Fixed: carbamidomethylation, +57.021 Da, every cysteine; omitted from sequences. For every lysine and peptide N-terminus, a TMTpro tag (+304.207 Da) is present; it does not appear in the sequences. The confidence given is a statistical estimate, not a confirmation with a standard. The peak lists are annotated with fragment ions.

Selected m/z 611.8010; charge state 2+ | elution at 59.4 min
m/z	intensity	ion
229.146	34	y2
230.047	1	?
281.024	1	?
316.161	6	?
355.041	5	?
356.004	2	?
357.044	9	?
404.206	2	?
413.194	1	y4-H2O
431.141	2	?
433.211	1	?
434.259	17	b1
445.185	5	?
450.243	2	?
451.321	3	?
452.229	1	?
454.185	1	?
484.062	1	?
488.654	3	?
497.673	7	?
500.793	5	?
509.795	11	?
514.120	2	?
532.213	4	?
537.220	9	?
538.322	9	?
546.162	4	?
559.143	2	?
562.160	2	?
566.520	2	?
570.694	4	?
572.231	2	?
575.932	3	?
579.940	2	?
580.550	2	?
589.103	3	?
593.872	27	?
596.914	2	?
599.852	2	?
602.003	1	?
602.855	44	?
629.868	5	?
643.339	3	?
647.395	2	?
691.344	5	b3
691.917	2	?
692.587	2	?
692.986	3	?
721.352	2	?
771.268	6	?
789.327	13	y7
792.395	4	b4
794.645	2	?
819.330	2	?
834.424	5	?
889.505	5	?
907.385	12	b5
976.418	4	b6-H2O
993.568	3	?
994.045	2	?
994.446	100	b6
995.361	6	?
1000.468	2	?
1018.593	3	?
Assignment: EPCTDSPL
Confidence in the match: very high, 98%
PTMs: only the fixed ones
Calculated mass: 1221.5872 Da
Mass error: +0.2 ppm
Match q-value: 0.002
Precursor neutral mass: 1221.587 Da
Residues the ladder does not order: P2-C3, P7-L8

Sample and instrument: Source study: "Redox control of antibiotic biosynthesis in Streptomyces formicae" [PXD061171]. In terms of species, the sample is from Streptomyces formicae. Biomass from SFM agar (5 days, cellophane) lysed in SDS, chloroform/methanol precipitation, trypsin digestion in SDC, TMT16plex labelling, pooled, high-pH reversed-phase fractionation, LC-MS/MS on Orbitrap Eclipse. Proteins were cut into peptides with trypsin. Acquired on Orbitrap Eclipse with CID.